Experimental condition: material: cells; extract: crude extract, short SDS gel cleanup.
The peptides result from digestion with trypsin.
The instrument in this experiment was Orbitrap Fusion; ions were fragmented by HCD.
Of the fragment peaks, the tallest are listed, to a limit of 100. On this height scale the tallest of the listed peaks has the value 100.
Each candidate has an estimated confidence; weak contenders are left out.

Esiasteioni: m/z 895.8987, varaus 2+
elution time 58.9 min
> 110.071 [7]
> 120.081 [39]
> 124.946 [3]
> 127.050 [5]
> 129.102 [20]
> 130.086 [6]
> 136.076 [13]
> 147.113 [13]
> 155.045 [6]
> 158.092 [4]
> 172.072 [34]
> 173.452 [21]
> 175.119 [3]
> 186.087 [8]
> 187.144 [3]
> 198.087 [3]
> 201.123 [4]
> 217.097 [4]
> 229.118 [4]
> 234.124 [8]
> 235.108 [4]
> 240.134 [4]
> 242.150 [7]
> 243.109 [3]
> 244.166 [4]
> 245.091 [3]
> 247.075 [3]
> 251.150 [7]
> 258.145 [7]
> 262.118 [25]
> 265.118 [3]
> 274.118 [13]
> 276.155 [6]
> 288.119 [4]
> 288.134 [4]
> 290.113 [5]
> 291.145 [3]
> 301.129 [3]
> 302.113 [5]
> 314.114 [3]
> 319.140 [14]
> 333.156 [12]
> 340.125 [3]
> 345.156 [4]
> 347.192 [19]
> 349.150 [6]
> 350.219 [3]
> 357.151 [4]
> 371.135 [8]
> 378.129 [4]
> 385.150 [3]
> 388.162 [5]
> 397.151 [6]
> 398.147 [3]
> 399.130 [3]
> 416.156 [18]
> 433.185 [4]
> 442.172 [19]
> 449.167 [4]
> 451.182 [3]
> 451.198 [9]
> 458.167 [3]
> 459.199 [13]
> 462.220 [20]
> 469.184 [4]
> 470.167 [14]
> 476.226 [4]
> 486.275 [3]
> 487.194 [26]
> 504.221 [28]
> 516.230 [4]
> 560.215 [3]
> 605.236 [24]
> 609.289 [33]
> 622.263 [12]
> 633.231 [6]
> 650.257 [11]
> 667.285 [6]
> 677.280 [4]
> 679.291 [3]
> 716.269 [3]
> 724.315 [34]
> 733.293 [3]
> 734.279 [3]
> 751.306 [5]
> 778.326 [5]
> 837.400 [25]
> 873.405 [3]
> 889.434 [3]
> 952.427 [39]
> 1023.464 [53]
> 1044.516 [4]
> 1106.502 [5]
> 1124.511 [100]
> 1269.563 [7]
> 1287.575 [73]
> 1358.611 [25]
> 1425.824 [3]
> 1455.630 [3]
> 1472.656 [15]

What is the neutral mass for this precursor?
Take the m/z, subtract 1.00728, multiply what remains by 2, and you get 1789.783 Da.

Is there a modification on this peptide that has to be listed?
No modification to report.

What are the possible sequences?
GNFNAYTADIDFDAEK
Match probability: 99%
Next best: none in contention

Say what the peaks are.
imm. F 120.08, y1-H2O 129.10, y1-NH3 130.09, imm. Y 136.08, y1 147.11, b2-NH3 155.05, internal NA-CO 158.09, b2 172.07, internal NA 186.09, internal DI-CO 201.12, internal DI 229.12, internal NF-CO 234.12, internal AY 235.11, y2-H2O 258.15, internal NF 262.12, internal YT 265.12, y2 276.16, internal TAD 288.12, a3 291.15, b3-H2O 301.13, b3-NH3 302.11, b3 319.14, internal FNA 333.16, y3 347.19, internal NAY 349.15, internal DFD 378.13, b4-NH3 416.16, b4 433.19, internal DFDA 449.17, internal YTAD 451.18, y4 462.22, a5 476.23, b5-NH3 487.19, b5 504.22, y5 609.29, b6-NH3 650.26, b6 667.29, y6 724.32, b7-NH3 751.31, y7 837.40, y8 952.43, y9 1023.46, y10-H2O 1106.50, y10 1124.51, y11-H2O 1269.56, y11 1287.58, y12 1358.61, y13-NH3 1455.63, y13 1472.66

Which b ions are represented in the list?
b2, b3, b4, b5 and b6.

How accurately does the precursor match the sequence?
Compared with the calculated m/z (895.8970), the error amounts to +1.9 ppm.

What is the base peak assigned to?
Peak m/z 1124.511 -> y10: the last 10 residues (TADIDFDAEK), charge 1+.